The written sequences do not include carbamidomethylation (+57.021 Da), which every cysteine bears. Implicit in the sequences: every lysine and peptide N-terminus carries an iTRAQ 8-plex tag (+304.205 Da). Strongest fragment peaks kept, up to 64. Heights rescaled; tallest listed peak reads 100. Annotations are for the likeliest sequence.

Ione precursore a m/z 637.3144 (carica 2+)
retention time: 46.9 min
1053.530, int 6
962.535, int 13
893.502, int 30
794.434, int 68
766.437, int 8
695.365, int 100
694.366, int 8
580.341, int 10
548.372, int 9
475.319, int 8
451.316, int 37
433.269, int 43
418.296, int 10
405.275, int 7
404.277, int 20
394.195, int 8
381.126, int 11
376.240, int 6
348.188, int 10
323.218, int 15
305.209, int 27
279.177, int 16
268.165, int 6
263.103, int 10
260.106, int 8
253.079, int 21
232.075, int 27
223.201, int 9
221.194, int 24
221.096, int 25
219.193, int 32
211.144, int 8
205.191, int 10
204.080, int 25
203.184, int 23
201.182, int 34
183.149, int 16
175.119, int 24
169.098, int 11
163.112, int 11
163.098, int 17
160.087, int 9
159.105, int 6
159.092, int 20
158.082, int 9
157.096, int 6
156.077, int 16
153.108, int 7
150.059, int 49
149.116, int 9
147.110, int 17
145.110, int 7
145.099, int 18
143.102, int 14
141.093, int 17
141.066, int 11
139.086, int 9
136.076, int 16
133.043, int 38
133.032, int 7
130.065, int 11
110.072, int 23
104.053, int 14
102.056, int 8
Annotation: y1 +M = 150.059 | y2 +A = 221.096 | y3 +C = 381.126 | b1 +Q = 433.269 | b2 +F = 580.341 | b3 +D = 695.365 | b4 +V = 794.434 | b5 +V = 893.502 | b6 +C = 1053.530 | a1 = 405.275 | a4 = 766.437 | immonium M = 104.053 | immonium C(cam) = 133.043
Best match: QFDVVCAM
Confidence: very high, 99%
Chemical formula: C48[13C]7H88N13[15N]O16S2; Theoretical neutral mass: 1272.6149 Da; Matched intensity: 35%; Source protein: SUMO-activating enzyme subunit 1 (C7M84_017612, A0A423SJU6); Location: 123-130; Taxon: Penaeus vannamei; Specificity: one end was not made by the enzyme; Stretches of unproven order: none

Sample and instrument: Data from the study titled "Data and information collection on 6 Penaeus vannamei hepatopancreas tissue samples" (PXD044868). organism=Penaeus vannamei. The sample: material: hepatopancreas; treatment: white spot syndrome virus infection; time: 12 h post infection. Digestion of the proteins employed trypsin. For these measurements the instrument was Q Exactive HF.